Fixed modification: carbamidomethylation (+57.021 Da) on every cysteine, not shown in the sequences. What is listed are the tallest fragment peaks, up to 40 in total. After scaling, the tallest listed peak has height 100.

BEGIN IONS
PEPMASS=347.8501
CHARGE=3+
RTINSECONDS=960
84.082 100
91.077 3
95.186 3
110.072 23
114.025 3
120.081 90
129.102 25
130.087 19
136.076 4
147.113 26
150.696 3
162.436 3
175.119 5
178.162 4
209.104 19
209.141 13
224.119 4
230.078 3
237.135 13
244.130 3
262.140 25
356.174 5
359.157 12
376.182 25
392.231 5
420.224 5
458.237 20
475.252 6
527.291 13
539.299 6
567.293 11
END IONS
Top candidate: KYAGFVNDK (confident, 99%)
Error: -0.6 ppm
Matched intensity: 73%
Cleavages seen: 5 of 8
Protein: Ribosomal eL28/Mak16 domain-containing protein (SMACR_07107, A0A8S8ZJB6)
Protein positions: 47-55
Protein's organism: Sordaria macrospora
Measured neutral mass: 1040.528 Da
Assigned peaks: 84.082 (imm. K-NH3) | 120.081 (imm. F) | 129.102 (y1-H2O) | 130.087 (y1-NH3) | 136.076 (imm. Y) | 147.113 (y1) | 230.078 (internal ND) | 244.130 (y2-H2O) | 262.140 (y2) | 359.157 (y3-NH3) | 376.182 (y3) | 392.231 (a4) | 420.224 (b4) | 475.252 (y4) | 539.299 (a5) | 567.293 (b5)

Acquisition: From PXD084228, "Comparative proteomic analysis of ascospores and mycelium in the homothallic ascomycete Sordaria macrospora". In terms of species, the sample is from Sordaria macrospora. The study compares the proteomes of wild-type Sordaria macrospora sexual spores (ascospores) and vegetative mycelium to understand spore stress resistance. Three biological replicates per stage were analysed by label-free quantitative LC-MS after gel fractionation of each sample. Proteins were subjected to digestion with trypsin. Recorded with HCD fragmentation (instrument: Q Exactive HF).